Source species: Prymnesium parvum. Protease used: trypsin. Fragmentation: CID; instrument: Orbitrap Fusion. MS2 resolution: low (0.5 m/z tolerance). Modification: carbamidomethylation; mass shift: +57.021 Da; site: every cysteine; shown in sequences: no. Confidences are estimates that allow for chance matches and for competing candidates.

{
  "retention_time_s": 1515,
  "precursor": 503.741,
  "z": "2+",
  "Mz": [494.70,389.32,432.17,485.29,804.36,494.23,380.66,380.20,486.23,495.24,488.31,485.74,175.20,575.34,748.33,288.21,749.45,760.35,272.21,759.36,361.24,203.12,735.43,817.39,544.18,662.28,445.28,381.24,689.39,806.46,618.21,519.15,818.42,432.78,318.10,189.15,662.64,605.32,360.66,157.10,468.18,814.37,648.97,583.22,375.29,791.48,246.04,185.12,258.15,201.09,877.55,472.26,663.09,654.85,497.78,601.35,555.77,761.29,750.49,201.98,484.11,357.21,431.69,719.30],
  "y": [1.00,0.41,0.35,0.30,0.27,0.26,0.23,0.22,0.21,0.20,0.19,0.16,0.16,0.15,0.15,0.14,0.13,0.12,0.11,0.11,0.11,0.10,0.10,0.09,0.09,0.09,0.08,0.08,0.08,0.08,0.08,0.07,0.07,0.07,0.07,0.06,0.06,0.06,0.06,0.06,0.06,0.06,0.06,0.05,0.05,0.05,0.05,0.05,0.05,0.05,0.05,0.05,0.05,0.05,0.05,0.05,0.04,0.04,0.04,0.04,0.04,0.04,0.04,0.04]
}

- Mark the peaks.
  175.20 (y1) | 288.21 (y2) | 389.32 (y3) | 488.31 (y4) | 575.34 (y5) | 689.39 (y6) | 804.36 (y7) | 203.12 (b2) | 318.10 (b3) | 432.17 (b4) | 519.15 (b5) | 618.21 (b6) | 719.30 (b7) | 157.10 (y1-H2O) | 185.12 (b2-H2O) | 814.37 (b8-H2O) | 494.70 (p-H2O++)

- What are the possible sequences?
  SDDNSVTIR
Confidence: 0.99

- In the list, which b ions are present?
  b2, b3, b4, b5, b6 and b7.

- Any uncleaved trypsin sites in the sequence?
  None.

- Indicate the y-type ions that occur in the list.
  y1, y2, y3, y4, y5, y6 and y7.

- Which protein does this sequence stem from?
  Adenylate kinase (AB1Y20_012494, A0AB34II17), residues 194 to 202.